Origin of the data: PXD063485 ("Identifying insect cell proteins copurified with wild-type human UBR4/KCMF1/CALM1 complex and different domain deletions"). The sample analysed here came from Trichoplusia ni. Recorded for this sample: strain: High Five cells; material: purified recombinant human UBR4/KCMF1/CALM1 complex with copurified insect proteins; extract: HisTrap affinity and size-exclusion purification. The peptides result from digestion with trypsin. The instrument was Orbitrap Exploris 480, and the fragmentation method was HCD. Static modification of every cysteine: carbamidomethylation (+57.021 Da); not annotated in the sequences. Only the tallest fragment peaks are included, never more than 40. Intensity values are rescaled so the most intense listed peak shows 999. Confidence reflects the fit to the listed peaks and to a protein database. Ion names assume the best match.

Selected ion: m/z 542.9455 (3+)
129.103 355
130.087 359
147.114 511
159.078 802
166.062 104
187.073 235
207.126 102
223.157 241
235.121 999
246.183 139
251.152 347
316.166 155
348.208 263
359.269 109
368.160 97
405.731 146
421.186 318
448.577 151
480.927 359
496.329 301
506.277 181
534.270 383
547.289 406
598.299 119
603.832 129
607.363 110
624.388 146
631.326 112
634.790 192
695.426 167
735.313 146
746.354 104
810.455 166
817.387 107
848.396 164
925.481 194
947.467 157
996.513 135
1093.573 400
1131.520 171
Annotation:
y(1)-H2O	129.103
y(1)-NH3	130.087
y(1)	147.114
a(2)	159.078
b(2)	187.073
int(PH-CO)	207.126
int(HL-CO)	223.157
int(PH)	235.121
y(2)	246.183
int(HL)	251.152
b(6)^2	316.166
int(PHL)	348.208
y(3)	359.269
y(7)^2	405.731
b(4)	421.186
y(12)^3	448.577
y(13)^3	480.927
y(4)	496.329
a(5)	506.277
b(5)	534.270
y(10)^2	547.289
y(11)^2	603.832
y(5)-NH3	607.363
y(5)	624.388
b(6)	631.326
b(12)^2	634.790
y(6)	695.426
y(7)	810.455
b(8)	817.387
y(8)	925.481
y(9)	996.513
y(10)	1093.573
b(11)	1131.520
Candidate: DAPHLPADDAQHLVK, confident
Modified residues: none
Chemical formula: C71H111N21O23
Calculated monoisotopic mass: 1625.8162 Da
Error: -0.9 ppm
Explained intensity: 91%
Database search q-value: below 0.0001
Observed mass: 1625.815 Da
Order taken from the database: D1-A2